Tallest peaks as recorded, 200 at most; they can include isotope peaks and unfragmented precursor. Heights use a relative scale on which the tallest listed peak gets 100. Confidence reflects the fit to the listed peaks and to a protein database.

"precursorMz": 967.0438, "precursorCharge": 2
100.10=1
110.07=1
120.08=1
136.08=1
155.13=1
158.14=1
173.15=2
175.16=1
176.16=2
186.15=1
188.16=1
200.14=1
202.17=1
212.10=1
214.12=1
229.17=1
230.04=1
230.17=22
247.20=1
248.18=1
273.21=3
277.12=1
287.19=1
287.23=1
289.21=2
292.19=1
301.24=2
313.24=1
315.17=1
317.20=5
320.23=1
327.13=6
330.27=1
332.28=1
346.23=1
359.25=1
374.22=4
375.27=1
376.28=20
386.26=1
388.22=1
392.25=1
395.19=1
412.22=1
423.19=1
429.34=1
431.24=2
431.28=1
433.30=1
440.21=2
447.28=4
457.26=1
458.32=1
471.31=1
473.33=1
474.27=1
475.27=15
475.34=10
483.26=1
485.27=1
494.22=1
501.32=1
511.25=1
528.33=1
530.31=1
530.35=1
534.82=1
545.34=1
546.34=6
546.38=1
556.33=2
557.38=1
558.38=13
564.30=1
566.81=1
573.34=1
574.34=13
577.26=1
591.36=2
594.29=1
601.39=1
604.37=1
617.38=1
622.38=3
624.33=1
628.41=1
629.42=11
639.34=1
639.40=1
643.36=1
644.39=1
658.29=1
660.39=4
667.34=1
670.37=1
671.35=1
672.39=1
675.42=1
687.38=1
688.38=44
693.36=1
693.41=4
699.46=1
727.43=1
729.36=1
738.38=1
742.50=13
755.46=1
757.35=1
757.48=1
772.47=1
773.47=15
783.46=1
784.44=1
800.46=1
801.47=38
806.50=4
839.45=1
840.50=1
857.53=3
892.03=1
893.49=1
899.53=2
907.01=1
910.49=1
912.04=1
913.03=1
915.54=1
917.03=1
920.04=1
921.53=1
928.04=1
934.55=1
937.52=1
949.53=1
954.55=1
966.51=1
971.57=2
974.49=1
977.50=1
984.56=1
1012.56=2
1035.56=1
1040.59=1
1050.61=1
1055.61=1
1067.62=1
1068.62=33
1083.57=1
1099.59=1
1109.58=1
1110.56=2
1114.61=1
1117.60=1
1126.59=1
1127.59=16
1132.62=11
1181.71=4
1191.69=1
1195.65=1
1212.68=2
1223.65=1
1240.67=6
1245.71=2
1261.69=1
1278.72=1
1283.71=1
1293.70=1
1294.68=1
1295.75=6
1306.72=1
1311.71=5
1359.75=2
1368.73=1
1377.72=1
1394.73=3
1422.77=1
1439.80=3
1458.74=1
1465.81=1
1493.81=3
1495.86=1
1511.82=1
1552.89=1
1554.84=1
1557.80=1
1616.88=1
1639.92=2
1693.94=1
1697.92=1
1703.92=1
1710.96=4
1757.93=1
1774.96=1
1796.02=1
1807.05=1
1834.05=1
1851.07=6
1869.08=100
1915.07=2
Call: (+229.16)-SGTVNLPNDIAM(+15.99)VK(+229.16)
Match probability: 0.99
Elemental formula: C78[13C]8H147N19[15N]2O26S | Theoretical neutral mass: 1932.0756 Da | Error: -1.3 ppm | Cleavages seen: 13 of 13 | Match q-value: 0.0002 | Precursor neutral mass: 1932.073 Da
Peak assignments:
internal-PN: 212.10
internal-VN: 214.12
intact tag: 230.17
a(1): 289.21
internal-TVN: 315.17
b(1): 317.20
internal-PND: 327.13
a(2): 346.23
y(1)-NH3: 359.25
b(2): 374.22
y(1): 376.28
internal-LPND: 440.21
a(3): 447.28
b(3)-H2O: 457.26
y(2)-NH3: 458.32
b(3): 475.27
y(2): 475.34
internal-PNDIA: 511.25
y(8)-CH4SO^2+: 534.82
a(4): 546.34
b(4)-H2O: 556.33
y(3)-CH4SO: 558.38
y(8)^2+: 566.81
b(4): 574.34
y(3)-H2O: 604.37
y(3): 622.38
y(4)-CH4SO: 629.42
internal-PNDIAM(+15.99): 658.29
a(5): 660.39
b(5)-H2O: 670.37
b(5)-NH3: 671.35
b(5): 688.38
y(4): 693.41
y(5)-CH4SO: 742.50
a(6): 773.47
b(6)-H2O: 783.46
b(6)-NH3: 784.44
b(6): 801.47
y(5): 806.50
y(6)-CH4SO: 857.53
y(6): 921.53
y(7)-CH4SO: 971.57
a(8): 984.56
b(8): 1012.56
y(7): 1035.56
y(8)-CH4SO: 1068.62
a(9): 1099.59
b(9)-H2O: 1109.58
b(9)-NH3: 1110.56
y(8)-H2O: 1114.61
b(9): 1127.59
y(8): 1132.62
y(9)-CH4SO: 1181.71
a(10): 1212.68
b(10)-NH3: 1223.65
b(10): 1240.67
y(9): 1245.71
a(11): 1283.71
b(11)-H2O: 1293.70
b(11)-NH3: 1294.68
y(10)-CH4SO: 1295.75
b(11): 1311.71
y(10): 1359.75
b(12): 1458.74
b(13)-CH4SO: 1493.81
y(12)-CH4SO: 1495.86
y(13)-CH4SO: 1552.89
b(13): 1557.80
y(13): 1616.88

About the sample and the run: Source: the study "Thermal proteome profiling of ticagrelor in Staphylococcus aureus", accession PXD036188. Origin (species): Staphylococcus aureus. Sample conditions: tmt mix: ticagrelor doses and temperatures (2D thermal proteome profiling). The enzyme used for digestion was trypsin. Spectra from Q Exactive.